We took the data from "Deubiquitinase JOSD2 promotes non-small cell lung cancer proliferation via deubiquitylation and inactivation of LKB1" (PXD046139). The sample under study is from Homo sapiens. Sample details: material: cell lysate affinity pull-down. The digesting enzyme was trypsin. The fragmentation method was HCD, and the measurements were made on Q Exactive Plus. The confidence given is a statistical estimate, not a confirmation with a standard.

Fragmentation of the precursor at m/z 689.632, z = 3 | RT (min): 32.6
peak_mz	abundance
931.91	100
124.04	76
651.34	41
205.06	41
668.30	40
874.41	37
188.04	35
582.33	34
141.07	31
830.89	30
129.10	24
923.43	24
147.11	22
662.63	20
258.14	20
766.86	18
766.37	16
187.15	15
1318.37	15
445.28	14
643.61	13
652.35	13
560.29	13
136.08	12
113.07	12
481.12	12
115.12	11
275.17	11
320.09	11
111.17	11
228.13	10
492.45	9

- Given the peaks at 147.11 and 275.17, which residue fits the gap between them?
  The residue matching the gap of 128.06 is glutamine (Q), residue mass 128.06.

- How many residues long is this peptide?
  18 residues in total.

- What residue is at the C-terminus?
  That is lysine (K).

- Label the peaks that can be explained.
  - 147.11: y1 +K
- 275.17: y2 +Q
- 445.28: y4 +AV
- 651.34: y11++
- 766.37: y13++ +DD
- 830.89: y14++ +E
- 874.41: y15++ +S
- 931.91: y16++ +D
- 205.06: b2 +GM(ox)
- 320.09: b3 +D
- 129.10: y1-H2O
- 258.14: y2-NH3
- 141.07: b2-CH4SO
- 668.30: precursor-CH4SO+++
- 228.13: internal VQ
- 766.86: y13++ M+1

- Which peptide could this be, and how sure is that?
  GM(ox)DSEDDLRDEVEDAVQK
Conf.: almost certain
Close rivals: n/a

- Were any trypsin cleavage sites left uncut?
  1 found, after R9.

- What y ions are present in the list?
  y1, y2, y4, y11, y13, y14, y15 and y16.

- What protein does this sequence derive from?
  OTU domain-containing protein 3 (OTUD3, Q5T2D3), residues 221 to 238.

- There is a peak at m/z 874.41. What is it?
  m/z 874.41 corresponds to y15++, i.e. the last 15 residues (SEDDLRDEVEDAVQK), charge 2+.